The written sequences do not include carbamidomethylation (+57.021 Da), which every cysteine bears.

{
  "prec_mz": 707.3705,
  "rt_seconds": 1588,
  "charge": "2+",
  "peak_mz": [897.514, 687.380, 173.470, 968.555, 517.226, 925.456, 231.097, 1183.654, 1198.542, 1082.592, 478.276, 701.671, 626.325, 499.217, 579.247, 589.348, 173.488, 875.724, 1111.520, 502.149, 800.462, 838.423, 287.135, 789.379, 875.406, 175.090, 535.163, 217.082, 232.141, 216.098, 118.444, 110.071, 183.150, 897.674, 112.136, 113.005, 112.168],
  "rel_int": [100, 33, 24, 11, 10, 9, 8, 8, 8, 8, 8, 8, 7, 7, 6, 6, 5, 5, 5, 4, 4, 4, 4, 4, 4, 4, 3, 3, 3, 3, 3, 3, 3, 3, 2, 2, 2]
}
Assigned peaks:
- y6+, 687.38
- y7+, 800.46
- y8+, 897.51
- y9+, 968.56
- y10+, 1082.59
- y11+, 1183.65
- b2+, 231.10
- b5+, 517.23
- b5-H2O+, 499.22
- internal TN, 216.10
- internal TNA, 287.14
Candidates:
1. TETNAPLPSQSLR (confident)
Molecular formula: C59H100N18O22
Calculated monoisotopic mass: 1412.7260 Da
Explained intensity: 59%
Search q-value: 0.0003
Residues whose order the peaks leave open: T1-E2, P8-R13
Probable second peptide in the scan: SESGESCTVFVGR, 2+, precursor 707.82. Ions: b2+ 217.08, y2+ 232.14, y4+ 478.28, y7+ 838.42, y8+ 925.46, y10+ 1111.52

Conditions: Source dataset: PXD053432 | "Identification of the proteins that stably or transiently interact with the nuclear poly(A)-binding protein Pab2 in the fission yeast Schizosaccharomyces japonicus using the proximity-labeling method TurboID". Biological source: Schizosaccharomyces japonicus. Experimental condition: material: vegetative cells; genotype: Pab2-TurboID fusion; treatment: bait: Pab2-TurboID proximity labeling; extract: streptavidin enrichment of biotinylated proteins. Protease: trypsin. MS instrument: Orbitrap Fusion | fragmentation: HCD.